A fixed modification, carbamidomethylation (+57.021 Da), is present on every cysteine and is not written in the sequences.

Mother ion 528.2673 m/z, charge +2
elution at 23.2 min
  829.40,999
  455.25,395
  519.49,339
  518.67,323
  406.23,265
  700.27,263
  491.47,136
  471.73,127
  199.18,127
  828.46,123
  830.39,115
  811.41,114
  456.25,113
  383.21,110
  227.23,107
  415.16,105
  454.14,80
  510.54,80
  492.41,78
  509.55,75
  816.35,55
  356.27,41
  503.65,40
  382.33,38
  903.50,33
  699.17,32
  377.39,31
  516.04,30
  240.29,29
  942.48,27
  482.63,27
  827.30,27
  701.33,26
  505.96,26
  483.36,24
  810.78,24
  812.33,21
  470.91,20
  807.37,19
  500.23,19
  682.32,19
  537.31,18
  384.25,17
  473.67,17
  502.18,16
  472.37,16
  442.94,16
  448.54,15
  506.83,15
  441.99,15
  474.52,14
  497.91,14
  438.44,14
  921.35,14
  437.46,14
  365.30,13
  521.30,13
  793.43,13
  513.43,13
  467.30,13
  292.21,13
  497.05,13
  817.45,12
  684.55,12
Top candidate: LIEYCHSK[+6.0201]
Certainty: confident, 99%
Could also be: nothing close
Theoretical neutral mass: 1054.5213 Da
Error: -1.2 ppm
Share of listed intensity explained: 56%
Backbone bonds with an ion: 6 of 7
Species: Mus musculus
Residues whose order the peaks leave open: Y4-C5
Labelled peaks:
a2	199.18
b2	227.23
y2	240.29
b3	356.27
y3	377.39
y6-H2O^2+	406.23
y6^2+	415.16
y7^2+	471.73
precursor-H2O^2+	519.49
y5	700.27
y5 isotope	701.33
y6-H2O	811.41
b6	816.35
b6 isotope	817.45
y6	829.40
y6 isotope	830.39
b7	903.50
y7	942.48

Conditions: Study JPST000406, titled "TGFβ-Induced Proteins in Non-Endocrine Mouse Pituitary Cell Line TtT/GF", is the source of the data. Origin (species): Mus musculus. Sample conditions: strain: TtT/GF; material: cultured cells; silac mix: vehicle (light) and SB431542 TGFβ receptor I inhibitor (heavy); fraction: fraction 16. Proteolytic enzyme: trypsin. Mass spectrometer used: LTQ Orbitrap. Fragment tolerance: 0.5 m/z.